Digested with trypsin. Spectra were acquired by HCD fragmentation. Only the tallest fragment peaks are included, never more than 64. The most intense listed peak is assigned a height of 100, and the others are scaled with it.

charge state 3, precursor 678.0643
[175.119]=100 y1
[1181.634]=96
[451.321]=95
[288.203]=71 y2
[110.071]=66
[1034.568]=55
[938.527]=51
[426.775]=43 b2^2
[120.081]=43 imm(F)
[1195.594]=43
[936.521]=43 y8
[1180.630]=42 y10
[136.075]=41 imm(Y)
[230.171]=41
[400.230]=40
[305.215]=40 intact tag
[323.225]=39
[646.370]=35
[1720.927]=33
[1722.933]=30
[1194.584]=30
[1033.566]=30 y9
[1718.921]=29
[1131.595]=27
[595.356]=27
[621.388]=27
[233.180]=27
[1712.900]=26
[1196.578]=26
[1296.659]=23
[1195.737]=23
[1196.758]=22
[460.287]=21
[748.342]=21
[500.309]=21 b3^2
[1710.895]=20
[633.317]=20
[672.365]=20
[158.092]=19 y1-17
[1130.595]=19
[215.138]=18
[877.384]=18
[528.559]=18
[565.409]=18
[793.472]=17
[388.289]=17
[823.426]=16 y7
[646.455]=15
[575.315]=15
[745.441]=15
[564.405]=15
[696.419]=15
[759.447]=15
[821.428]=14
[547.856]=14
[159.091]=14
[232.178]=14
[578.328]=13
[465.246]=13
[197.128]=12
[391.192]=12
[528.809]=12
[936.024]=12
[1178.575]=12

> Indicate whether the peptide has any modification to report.
Yes; a TMTpro tag on the N-terminus and a TMTpro tag on K1.

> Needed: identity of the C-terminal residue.
That is arginine (R).

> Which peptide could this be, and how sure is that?
- [TMTpro]-K[TMTpro]DFPLSGYVELR (almost certain, 99%)

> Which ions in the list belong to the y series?
y1, y2, y7, y8, y9 and y10.

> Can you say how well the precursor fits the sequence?
The theoretical value, m/z 678.0623, yields a relative error of +3.0 ppm.

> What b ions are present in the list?
b2 and b3.